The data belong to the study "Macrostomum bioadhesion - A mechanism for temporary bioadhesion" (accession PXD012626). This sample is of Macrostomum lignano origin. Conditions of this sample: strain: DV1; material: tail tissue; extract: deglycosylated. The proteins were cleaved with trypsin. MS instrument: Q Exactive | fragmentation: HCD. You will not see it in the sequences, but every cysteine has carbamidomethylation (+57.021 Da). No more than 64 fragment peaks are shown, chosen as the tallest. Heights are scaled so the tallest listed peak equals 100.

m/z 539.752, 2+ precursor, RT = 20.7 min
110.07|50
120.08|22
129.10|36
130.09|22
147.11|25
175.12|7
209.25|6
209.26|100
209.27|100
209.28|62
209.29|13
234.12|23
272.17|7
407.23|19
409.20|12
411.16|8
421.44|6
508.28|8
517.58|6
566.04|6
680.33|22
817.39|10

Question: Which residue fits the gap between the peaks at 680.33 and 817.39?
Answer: Difference 137.06, in line with histidine (H) (residue mass 137.06).

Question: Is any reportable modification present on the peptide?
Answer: No.

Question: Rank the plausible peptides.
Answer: NFHGDTPYK (confidence 0.99)

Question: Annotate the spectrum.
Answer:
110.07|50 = imm H
120.08|22 = imm F
129.10|36 = y1-H2O
130.09|22 = y1-NH3
147.11|25 = y1
175.12|7 = n/a
209.25|6 = n/a
209.26|100 = n/a
209.27|100 = n/a
209.28|62 = n/a
209.29|13 = n/a
234.12|23 = a2
272.17|7 = n/a
407.23|19 = y3
409.20|12 = y7(2+)
411.16|8 = int(HGDT)
421.44|6 = n/a
508.28|8 = y4
517.58|6 = n/a
566.04|6 = n/a
680.33|22 = y6
817.39|10 = y7

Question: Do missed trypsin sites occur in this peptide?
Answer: No missed sites.

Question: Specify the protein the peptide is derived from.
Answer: Calreticulin (BOX15_Mlig004264g3, A0A267FN87), residues 120 to 128.

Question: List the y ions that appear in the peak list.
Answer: y1, y3, y4, y6 and y7.

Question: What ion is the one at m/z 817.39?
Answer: m/z 817.39 is y7: the last 7 residues (HGDTPYK), charge 1+.